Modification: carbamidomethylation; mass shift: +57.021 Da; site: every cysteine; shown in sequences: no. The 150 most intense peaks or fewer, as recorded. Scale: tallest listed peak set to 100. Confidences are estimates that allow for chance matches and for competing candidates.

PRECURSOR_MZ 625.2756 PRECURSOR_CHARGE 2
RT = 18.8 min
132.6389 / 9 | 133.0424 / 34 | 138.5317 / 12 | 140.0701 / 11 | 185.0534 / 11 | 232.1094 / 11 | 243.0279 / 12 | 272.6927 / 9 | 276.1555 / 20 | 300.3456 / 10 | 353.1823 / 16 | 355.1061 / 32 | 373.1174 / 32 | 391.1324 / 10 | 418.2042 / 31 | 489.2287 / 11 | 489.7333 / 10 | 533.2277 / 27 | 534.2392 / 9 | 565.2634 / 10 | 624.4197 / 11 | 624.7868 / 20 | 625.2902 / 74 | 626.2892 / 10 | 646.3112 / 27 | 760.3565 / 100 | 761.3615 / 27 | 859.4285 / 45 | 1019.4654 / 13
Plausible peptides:
1. ETCVNLDNER - 99%
Theoretical neutral mass: 1248.5405 Da | Explained intensity: 53% | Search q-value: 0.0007 | Protein match: P53 and DNA damage-regulated protein 1 (CELE_T07D4.5, A5JYR6) | Protein positions: 43-52
Marked peaks: [(418.2042, "y3 +NER"), (533.2277, "y4 +D"), (646.3112, "y5 +L"), (760.3565, "y6 +N"), (859.4285, "y7 +V"), (1019.4654, "y8 +C"), (391.1324, "b3 +ETC"), (373.1174, "b3-H2O"), (133.0424, "imm(C(cam))"), (761.3615, "y6 M+1")]

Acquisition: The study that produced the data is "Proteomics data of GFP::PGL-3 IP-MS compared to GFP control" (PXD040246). Sample: Caenorhabditis elegans. Sample conditions: material: embryos; treatment: heat stress (26 °C); extract: GFP-Trap immunoprecipitation. The digesting enzyme was trypsin. Setup: Orbitrap Exploris 480, HCD.